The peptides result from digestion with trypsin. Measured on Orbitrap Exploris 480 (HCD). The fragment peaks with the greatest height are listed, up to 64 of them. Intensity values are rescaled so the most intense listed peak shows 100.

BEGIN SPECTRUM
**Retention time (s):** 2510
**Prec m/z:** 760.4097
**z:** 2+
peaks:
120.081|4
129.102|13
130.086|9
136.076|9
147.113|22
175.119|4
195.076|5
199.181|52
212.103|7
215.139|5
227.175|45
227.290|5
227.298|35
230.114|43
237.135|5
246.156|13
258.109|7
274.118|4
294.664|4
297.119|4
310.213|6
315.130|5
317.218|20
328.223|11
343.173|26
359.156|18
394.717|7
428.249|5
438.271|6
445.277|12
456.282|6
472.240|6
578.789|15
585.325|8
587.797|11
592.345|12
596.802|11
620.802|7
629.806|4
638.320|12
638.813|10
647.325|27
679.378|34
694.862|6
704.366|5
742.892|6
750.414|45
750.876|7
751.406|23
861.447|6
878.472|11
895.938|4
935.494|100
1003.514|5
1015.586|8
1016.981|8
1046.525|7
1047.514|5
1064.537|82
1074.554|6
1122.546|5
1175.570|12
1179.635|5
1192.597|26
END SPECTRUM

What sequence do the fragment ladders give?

The precursor appears at m/z 760.4097 with charge 2+; its neutral mass is 1518.805 Da.

y fragments, read from the C-terminus, starting with one water and one proton (19.018):
y1 147.113: +128.095 = K
y3 317.218: +170.105 = tentatively A + V, or G + L/I, order unknown
y4 445.277: +128.059 = Q
y5 592.345: +147.068 = F
y6 679.378: +87.033 = S
y7 750.414: +71.036 = A
y8 878.472: +128.058 = Q
y9 935.494: +57.022 = G
y10 1064.537: +129.043 = E
y11 1192.597: +128.060 = Q
Step from the final y ion to the whole peptide (MH+): 327.22 = residues not identified by this step

b ladder as read from the N-terminus, with a proton (1.007) as the base:
b2 227.175: +226.168 = maybe L/I + L/I
b3 328.223: +101.048 = T
b4 456.282: +128.059 = Q
b5 585.325: +129.043 = E

So far the sequence reads [226.168 Da]TQEGQASFQ[170.105 Da]K, with masses in place of the unread parts.

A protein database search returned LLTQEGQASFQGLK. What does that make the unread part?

- LL: calculated 226.168, observed 226.168
- GL: calculated 170.106, observed 170.105
Total: 1518.804 Da calculated, 1518.805 Da from the precursor.

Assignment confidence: almost certain
Fragment annotation: y1+ (147.113), y3+ (317.218), y4+ (445.277), y5+ (592.345), y6+ (679.378), y7+ (750.414), y8+ (878.472), y9+ (935.494), y10+ (1064.537), y11+ (1192.597), y11++ (596.802), y12++ (647.325), b2+ (227.175), b3+ (328.223), b4+ (456.282), b5+ (585.325), y1-H2O+ (129.102), y1-NH3+ (130.086), y4-NH3+ (428.249), y8-NH3+ (861.447), y10-H2O+ (1046.525), y10-NH3+ (1047.514), y11-NH3+ (1175.570), y11-H2O++ (587.797), y12-H2O++ (638.320), y12-NH3++ (638.813), y13-H2O++ (694.862), b3-H2O+ (310.213), b4-H2O+ (438.271), a2+ (199.181), precursor-H2O++ (751.406), TQ-H2O internal (212.103), LT internal (215.139), TQ internal (230.114), QE internal (258.109), QEG-H2O internal (297.119), QEG internal (315.130), TQE internal (359.156), LTQE internal (472.240), immonium F (120.081)